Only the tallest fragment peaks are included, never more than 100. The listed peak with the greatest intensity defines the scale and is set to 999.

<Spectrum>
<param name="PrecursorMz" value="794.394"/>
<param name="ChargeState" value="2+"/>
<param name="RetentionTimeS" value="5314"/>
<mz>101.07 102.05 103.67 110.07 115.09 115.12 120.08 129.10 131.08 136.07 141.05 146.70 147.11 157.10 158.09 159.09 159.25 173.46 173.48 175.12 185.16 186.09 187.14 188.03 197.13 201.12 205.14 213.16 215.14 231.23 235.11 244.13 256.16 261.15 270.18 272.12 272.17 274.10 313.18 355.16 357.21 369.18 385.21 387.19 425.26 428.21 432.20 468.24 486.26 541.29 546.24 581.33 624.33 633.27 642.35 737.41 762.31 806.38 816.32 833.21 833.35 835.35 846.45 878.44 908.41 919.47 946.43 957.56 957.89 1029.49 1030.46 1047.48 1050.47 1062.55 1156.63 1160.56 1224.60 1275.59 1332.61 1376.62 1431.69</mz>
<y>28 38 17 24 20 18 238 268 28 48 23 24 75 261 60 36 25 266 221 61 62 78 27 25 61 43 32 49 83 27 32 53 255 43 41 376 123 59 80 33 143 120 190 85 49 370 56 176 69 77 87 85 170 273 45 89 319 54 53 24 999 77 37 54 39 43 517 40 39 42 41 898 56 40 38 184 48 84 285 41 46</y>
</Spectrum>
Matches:
* [Carbamyl]-LVGDITIAESNC[Carbamidomethyl]PR - good
Molecular formula: C65H110N20O24S
Calculated monoisotopic mass: 1586.7723 Da
Matched intensity: 69%
Bond coverage: 13 of 13
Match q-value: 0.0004
Protein match: Collagen alpha-3(VI) chain-like protein (ROHU_018803, A0A498NB91)
Measured neutral mass: 1586.773 Da
Order taken from the database: none
Explained peaks: 175.12 is y1, 272.17 is y2, 432.20 is y3, 546.24 is y4, 633.27 is y5, 762.31 is y6, 833.35 is y7, 946.43 is y8, 1047.48 is y9, 1160.56 is y10, 1275.59 is y11, 1332.61 is y12, 1431.69 is y13, 157.10 is b1, 256.16 is b2, 313.18 is b3, 428.21 is b4, 541.29 is b5, 642.35 is b6, 158.09 is y1-NH3, 816.32 is y7-NH3, 1030.46 is y9-NH3, 624.33 is b6-H2O, 737.41 is b7-H2O, 129.10 is a1, 187.14 is IT-CO internal, 197.13 is IT-H2O internal, 215.14 is IT internal, 272.12 is VGD internal, 385.21 is VGDI internal, 387.19 is GDIT internal, 102.05 is imm(E)

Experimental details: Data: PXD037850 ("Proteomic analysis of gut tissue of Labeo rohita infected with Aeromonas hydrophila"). The sample originates from Labeo rohita. Sample details: material: intestine tissue; treatment: vehicle (PBS injection); time: 48 hours post infection. The proteins underwent trypsin digestion. The peptide ions were fragmented by HCD; the mass spectrometer was Orbitrap Fusion.